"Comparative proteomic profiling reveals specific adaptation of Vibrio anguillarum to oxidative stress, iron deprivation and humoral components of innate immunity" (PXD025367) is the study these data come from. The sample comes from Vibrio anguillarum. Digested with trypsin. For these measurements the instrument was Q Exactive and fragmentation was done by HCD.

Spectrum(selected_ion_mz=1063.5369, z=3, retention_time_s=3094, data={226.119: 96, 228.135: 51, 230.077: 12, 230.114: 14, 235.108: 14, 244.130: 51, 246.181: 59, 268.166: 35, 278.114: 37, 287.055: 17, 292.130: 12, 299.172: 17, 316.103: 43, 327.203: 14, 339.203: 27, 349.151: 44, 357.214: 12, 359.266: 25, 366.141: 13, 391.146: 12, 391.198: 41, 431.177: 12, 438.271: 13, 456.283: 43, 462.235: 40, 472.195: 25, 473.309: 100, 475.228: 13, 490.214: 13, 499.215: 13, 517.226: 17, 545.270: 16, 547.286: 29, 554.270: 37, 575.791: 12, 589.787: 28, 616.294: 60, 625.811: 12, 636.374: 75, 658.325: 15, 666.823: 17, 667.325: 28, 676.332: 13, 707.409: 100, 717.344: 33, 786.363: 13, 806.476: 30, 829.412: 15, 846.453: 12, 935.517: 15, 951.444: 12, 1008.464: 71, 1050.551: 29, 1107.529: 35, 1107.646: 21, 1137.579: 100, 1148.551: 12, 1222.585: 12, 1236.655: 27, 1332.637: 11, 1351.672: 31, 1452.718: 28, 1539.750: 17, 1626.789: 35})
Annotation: 246.181 -> y2, 359.266 -> y3, 473.309 -> y4, 636.374 -> y5, 707.409 -> y6, 806.476 -> y7, 935.517 -> y8, 1050.551 -> y9, 1137.579 -> y10, 1236.655 -> y11, 1351.672 -> y12, 676.332 -> y12 2+, 1452.718 -> y13, 1539.750 -> y14, 1626.789 -> y15, 517.226 -> b5, 616.294 -> b6, 717.344 -> b7, 951.444 -> b9, 1008.464 -> b10, 1107.529 -> b11, 554.270 -> b11 2+, 589.787 -> b12 2+, 456.283 -> y4-NH3, 499.215 -> b5-H2O, 786.363 -> b8-H2O, 545.270 -> b11-H2O 2+, 1332.637 -> b14-H2O, 666.823 -> b14-H2O 2+, 667.325 -> b14-NH3 2+, 228.135 -> NL internal, 235.108 -> SF internal, 244.130 -> DK internal, 278.114 -> YN internal, 292.130 -> SFG internal, 299.172 -> GVAA internal, 327.203 -> NLV internal, 349.151 -> AYN internal, 357.214 -> AATL internal, 391.146 -> SSTD internal, 391.198 -> YNL internal, 431.177 -> VSDE internal, 462.235 -> AYNL internal
Best match: GTDKDVTSFGVAATLVSSTDVSDEVAYNLVK
Conf.: high
Other candidates: none in contention
Theoretical neutral mass: 3187.5772 Da
Precursor error: +3.6 ppm
Matched intensity: 76%
Measured neutral mass: 3187.589 Da
Residues whose order the peaks leave open: G1-D5, S8-F9, A13-V16, V30-K31